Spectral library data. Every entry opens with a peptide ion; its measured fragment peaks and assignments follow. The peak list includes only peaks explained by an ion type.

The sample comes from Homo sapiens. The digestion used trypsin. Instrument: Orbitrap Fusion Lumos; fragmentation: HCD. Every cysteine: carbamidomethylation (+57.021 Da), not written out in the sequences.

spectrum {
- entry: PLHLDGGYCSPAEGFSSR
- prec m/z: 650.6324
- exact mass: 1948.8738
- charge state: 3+
mass | Height | ion
120.081 | 5 | Imm-F
133.044 | 20 | Imm-C(cam)
136.076 | 30 | Imm-Y
141.103 | 8 | internal PA-CO
157.098 | 3 | internal SP-CO
169.098 | 11 | internal PA
175.120 | 4 | y1
185.093 | 3 | internal SP
251.152 | 2 | internal LH
256.131 | 2 | internal SPA
262.153 | 3 | y2
298.141 | 7 | internal PAE
348.205 | 7 | b3
349.185 | 9 | y3
416.703 | 3 | y8-H2O^2+
425.709 | 35 | y8^2+
461.290 | 5 | b4
469.225 | 4 | y9^2+
507.232 | 3 | b9^2+
553.276 | 50 | y5
576.317 | 9 | b5
633.339 | 3 | b6
664.310 | 5 | y6-H2O
672.352 | 2 | b7-H2O
682.320 | 43 | y6
690.361 | 27 | b7
753.357 | 39 | y7
825.430 | 9 | a8
832.399 | 4 | y8-H2O
833.391 | 3 | y8-NH3
850.409 | 100 | y8
853.425 | 37 | b8
919.431 | 2 | y9-H2O
937.442 | 30 | y9
985.459 | 3 | a9
1013.456 | 12 | b9
1072.492 | 3 | a10
1082.476 | 11 | b10-H2O
1097.472 | 4 | y10
1100.487 | 20 | b10
}
Assignment confidence: 99%

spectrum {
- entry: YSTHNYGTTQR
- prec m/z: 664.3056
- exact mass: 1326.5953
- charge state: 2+
mass | Height | ion
136.076 | 12 | Imm-Y
175.120 | 12 | y1
211.120 | 4 | internal TH-CO
221.105 | 2 | internal TH-H2O
223.109 | 8 | a2
233.094 | 6 | b2-H2O
239.115 | 13 | internal TH
251.104 | 5 | b2
252.111 | 8 | internal HN
286.153 | 2 | y2-NH3
303.180 | 3 | y2
326.148 | 3 | internal STH
334.142 | 5 | b3-H2O
353.159 | 4 | internal THN
404.228 | 6 | y3
440.192 | 2 | internal STHN
471.202 | 4 | b4-H2O
479.731 | 2 | y8-H2O^2+
480.224 | 6 | y8-NH3^2+
488.737 | 52 | y8^2+
505.277 | 6 | y4
530.255 | 10 | y9-H2O^2+
539.261 | 27 | y9^2+
562.298 | 42 | y5
573.771 | 3 | y10-H2O^2+
574.266 | 5 | y10-NH3^2+
575.262 | 4 | a5
582.777 | 23 | y10^2+
586.230 | 3 | b5-NH3
603.256 | 14 | b5
655.305 | 15 | prec-H2O^2+
655.801 | 21 | prec-NH3^2+
725.363 | 54 | y6
738.325 | 3 | a6
766.320 | 6 | b6
821.396 | 2 | y7-H2O
822.381 | 8 | y7-NH3
839.406 | 100 | y7
959.439 | 2 | y8-NH3
976.465 | 25 | y8
1077.513 | 13 | y9
1164.544 | 4 | y10
}
Assignment confidence: 99%